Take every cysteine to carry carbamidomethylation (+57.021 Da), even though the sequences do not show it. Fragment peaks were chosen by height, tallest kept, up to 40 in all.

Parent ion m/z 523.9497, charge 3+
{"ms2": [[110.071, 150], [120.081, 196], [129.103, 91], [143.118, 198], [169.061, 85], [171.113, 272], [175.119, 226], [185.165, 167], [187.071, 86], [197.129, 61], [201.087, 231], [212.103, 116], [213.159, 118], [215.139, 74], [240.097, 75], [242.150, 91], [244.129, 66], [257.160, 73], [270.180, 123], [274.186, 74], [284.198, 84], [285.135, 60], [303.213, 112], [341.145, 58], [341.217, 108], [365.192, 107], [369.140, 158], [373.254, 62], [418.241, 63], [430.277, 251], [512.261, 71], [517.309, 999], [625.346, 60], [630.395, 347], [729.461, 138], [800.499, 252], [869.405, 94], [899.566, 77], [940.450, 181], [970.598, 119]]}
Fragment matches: {"imm H": 110.071, "imm F": 120.081, "y1": 175.119, "internal SGV": 244.129, "y2-NH3": 257.160, "y2": 274.186, "internal HF": 285.135, "b3": 365.192, "y3": 373.254, "y4": 430.277, "b4": 512.261, "y5": 517.309, "b5": 625.346, "y6": 630.395, "b7": 869.405, "b8": 940.450}
Best match: VQHFIEDAISGVVR, 99%
Modified residues: none; Elemental formula: C70H112N20O21; Calculated monoisotopic mass: 1568.8311 Da; Cleavages seen: 10 of 13; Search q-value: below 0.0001; Protein: Protein translocase subunit SecA (secA, A0AAJ5V9M0); Neutral mass: 1568.827 Da
Looks chimeric with: EGAEIVAVAVIVDRK, 3+, precursor 523.64. Ions: b2 187.071, y2 303.213, y3 418.241, y6 729.461, y7 800.499, y8 899.566, y9 970.598

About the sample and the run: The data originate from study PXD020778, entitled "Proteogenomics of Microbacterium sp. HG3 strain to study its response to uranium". The sample originates from Microbacterium sp. Sample details: strain: HG3. For digestion, trypsin was used. The mass spectrometer used for acquisition was Q Exactive HF.